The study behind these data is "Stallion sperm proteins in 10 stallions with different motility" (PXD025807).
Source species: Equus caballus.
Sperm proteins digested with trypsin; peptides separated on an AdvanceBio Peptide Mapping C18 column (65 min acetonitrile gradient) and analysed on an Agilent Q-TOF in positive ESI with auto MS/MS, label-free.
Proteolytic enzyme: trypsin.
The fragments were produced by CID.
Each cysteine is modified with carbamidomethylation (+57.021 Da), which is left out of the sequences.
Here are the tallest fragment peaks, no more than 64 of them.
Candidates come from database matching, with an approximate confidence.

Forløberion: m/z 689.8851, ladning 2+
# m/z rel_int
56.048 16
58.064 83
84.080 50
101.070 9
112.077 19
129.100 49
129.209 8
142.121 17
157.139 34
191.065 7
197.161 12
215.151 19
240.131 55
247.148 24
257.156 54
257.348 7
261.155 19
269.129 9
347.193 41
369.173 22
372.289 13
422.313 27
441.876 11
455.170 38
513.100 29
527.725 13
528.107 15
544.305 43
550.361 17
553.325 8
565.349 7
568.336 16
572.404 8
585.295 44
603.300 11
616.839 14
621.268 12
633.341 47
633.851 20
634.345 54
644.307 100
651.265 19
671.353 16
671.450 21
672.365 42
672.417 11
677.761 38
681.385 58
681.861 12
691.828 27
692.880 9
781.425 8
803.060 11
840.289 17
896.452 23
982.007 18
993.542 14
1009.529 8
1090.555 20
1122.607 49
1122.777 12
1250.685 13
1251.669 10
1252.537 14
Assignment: KQLLDWLLTNL with a sodium ion in place of a proton (+21.982 Da) (unlocalised) 0.90
From protein: A-kinase anchoring protein 4 (AKAP4, F6Y5Z4) | Neutral mass: 1377.756 Da
Matched peaks: precursor-NH3²⁺ 681.385; b2-NH3 240.131; imm. K-NH3 84.080; y9 1122.607; y3 347.193; y7 896.452; y10 1250.685; b5-NH3 603.300; imm. Q 101.070; y8 1009.529